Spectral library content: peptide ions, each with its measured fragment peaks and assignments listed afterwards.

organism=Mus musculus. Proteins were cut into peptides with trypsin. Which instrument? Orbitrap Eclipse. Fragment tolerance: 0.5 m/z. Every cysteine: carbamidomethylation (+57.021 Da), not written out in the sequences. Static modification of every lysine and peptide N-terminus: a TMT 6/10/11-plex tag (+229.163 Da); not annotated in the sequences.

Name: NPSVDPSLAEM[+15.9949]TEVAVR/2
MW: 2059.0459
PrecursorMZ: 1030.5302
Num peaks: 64
229.29 4
230.22 87
231.19 13
239.15 4
247.31 8
249.22 5
257.16 7 y2-17
284.07 5
298.14 7
299.29 7
316.28 42 a1
317.15 10
344.26 69 b1
345.30 21 y3
385.24 4
397.24 4
399.25 10
413.24 5 a2
441.35 7 b2
444.25 17 y4
467.07 5
479.30 5
498.17 8
500.40 7 a3
511.68 9
528.38 18 b3
529.34 13
556.32 6 y5-17
573.28 19 y5
574.51 9
581.50 5
599.46 8 a4
600.50 10
627.33 5 b4
628.11 12
657.32 5 y6-17
664.34 8
675.33 6
682.39 11
683.38 8
714.54 5 a5
730.91 4
742.42 46 b5
743.44 38
757.39 9
758.45 13
887.46 4
899.54 6
909.47 10 b7-17
910.38 6 b7-17 iso1
926.54 7 b7
927.42 6
956.10 9
957.59 7
990.62 7
999.06 14
1169.78 11
1237.70 8
1239.77 6 b10
1254.72 55
1255.83 100
1257.85 5
1304.57 8
1370.75 8
Confidence: 99%

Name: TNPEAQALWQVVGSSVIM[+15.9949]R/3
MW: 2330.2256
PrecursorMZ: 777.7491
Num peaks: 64
201.06 14
204.10 15
230.17 46
231.12 14
248.15 45
271.93 14 b3(2+)
298.13 34
313.33 15
315.24 36
331.10 23
336.40 53
365.25 18
371.83 57
376.27 44
380.21 15
413.61 15
433.30 37
436.00 47
445.27 45 b2
462.65 15
471.42 85
477.18 13
487.23 15
504.40 40
599.24 18
619.31 46
620.49 38
621.31 35
644.33 29
671.45 59 b4
684.59 27
701.38 73
702.47 31
711.36 23
722.63 32
742.46 38 b5
743.47 20 b5 iso1
765.40 42 y7
766.47 16 y7 iso1
800.46 69
801.44 32
824.40 33
842.53 23 a6
864.48 37 y8
865.56 17 y8 iso1
870.52 45 b6
871.42 20 b6 iso1
899.51 39 b15(2+)
900.49 20
923.47 31
924.32 16
941.53 83 b7
942.68 61 b7 iso1
961.86 13
963.59 19 y9
1010.50 20
1027.59 34
1028.55 17
1054.64 100 b8
1055.55 50 b8 iso1
1056.58 14
1083.73 27
1213.69 27
1240.69 15 b9
Confidence: 99%

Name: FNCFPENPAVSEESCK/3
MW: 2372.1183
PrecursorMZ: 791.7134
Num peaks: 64
212.18 6
217.08 8
227.15 19
230.24 38
231.11 5
266.09 6
268.11 10
283.16 6
296.13 15
313.14 13
326.17 12 b3(2+)
341.12 46
342.15 12
354.29 6
376.30 36 y1
377.26 21
399.82 8 b4(2+)
491.30 14 b2
492.37 8
509.38 6
536.34 28 y2
537.31 6 y2 iso1
560.37 12
561.34 6
618.21 7
618.90 6
623.38 65 y3
624.46 19 y3 iso1
645.26 5
645.86 8
651.32 49 b3
652.34 23 b3 iso1
707.56 7
717.33 6
752.30 32 y4
753.37 16 y4 iso1
760.44 25
770.30 33
771.27 21
798.38 100 b4
799.34 46 b4 iso1
800.30 16
881.38 18 y5
882.35 7 y5 iso1
950.48 7 y6-18
968.46 52 y6
969.50 27 y6 iso1
970.59 7
996.46 9 a6
1024.51 24 b6
1025.55 16 b6 iso1
1026.45 6
1049.49 5 y7-18
1067.47 21 y7
1068.50 13 y7 iso1
1110.52 10 a7
1121.56 10 y8-17 or b7-17
1122.48 6
1138.54 61 y8 or b7
1139.52 48
1140.45 18
1235.65 11 y9 or b8
1237.46 5
1306.66 6 b9
Confidence: 99%

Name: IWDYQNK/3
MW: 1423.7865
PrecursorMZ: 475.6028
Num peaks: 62
209.06 1
211.03 2
214.16 1
215.17 1
216.27 3
219.11 1
220.79 1
222.13 2
223.19 2
226.12 2
229.21 5
230.20 53
231.18 7
232.38 1
233.44 1
237.97 1
241.33 1
244.08 2
245.15 2
247.20 4
248.17 25
249.03 7
251.31 9
292.39 4
300.51 9
315.33 17 a1
343.25 23 b1
349.37 5
350.31 58
356.63 18
369.35 6
376.31 45 y1
412.15 7
433.31 7
447.52 10
473.29 10 y2-17
490.32 50 y2
491.18 9 y2 iso1
515.29 9
529.40 11 b2
556.35 7
572.30 21
601.40 24 y3-17
608.57 7
618.40 10 y3
643.47 7
644.39 100 b3
645.46 26 b3 iso1
677.39 3
685.39 4
705.34 6
706.32 6
712.35 2
740.41 3
741.40 2
779.41 5
792.51 2
793.39 1
806.43 2
807.55 7 b4
808.38 2 b4 iso1
824.45 2
Confidence: 99%

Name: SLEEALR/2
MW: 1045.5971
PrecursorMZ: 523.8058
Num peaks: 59
201.03 2
229.13 1
230.21 28
230.97 1
241.20 1
243.15 2
248.13 1
253.22 2
259.16 3
271.17 17 y2-17
280.22 3
288.12 4 y2
289.17 6 a1
317.21 17 b1
330.13 3
342.20 7 y3-17
344.68 3
359.21 35 y3
360.07 3 y3 iso1
372.11 2
380.20 2
402.26 7 a2
412.29 1
430.29 18 b2
431.26 1 b2 iso1
443.30 2
471.26 2 y4-17
488.33 22 y4
502.86 3
508.77 2
514.84 17 precursor-18(2+)
531.40 8 a3
559.33 42 b3
560.48 3 b3 iso1
584.29 1
599.27 1
600.25 1
601.34 1
617.31 8 y5
618.45 1 y5 iso1
660.40 15 a4
670.37 3 b4-18
688.35 92 b4
689.55 4 b4 iso1
730.39 12 y6
731.35 14 a5
741.42 5 b5-18
759.44 100 b5
760.77 5
799.50 2
817.52 25
818.75 1
871.40 15
872.36 32 b6
888.47 46
889.47 72
890.45 44
891.44 31
892.53 43
Confidence: 99%

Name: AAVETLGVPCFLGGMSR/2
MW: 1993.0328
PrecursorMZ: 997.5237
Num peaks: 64
229.23 13
230.25 100
231.09 10
245.21 10 y2-17
248.14 6
258.12 23
273.23 29 a1
301.21 42 b1
301.99 6
314.24 11
343.16 7
344.32 24 a2
349.30 7
371.23 6
372.27 69 b2
376.28 14
377.26 15
405.20 22
433.33 6 y4-17
443.35 22 a3
450.32 7 y4
456.22 6
471.34 35 b3
472.31 12 b3 iso1
490.28 15 y5-17
507.26 12 y5
518.31 9
547.39 13
572.50 11
600.40 44 b4
602.12 6
604.34 6
612.33 6
627.08 15
632.20 7
657.34 10
673.47 8 a5
676.54 7
683.40 9 b5-18
687.27 6
701.42 33 b5
731.59 6
763.24 6
767.44 10 y7
770.72 6
786.43 8 a6
789.62 9
796.51 7 b6-18
814.49 20 b6
868.27 6
871.49 53 b7
872.37 5 b7 iso1
876.45 7
927.46 7 y8
933.50 9
942.68 12
970.59 27 b8
988.49 8 precursor-18(2+)
1007.42 13 y9-17
1024.48 56 y9
1025.30 8 y9 iso1
1180.56 27 y11
1293.60 12 y12
1394.67 22 y13
Confidence: 99%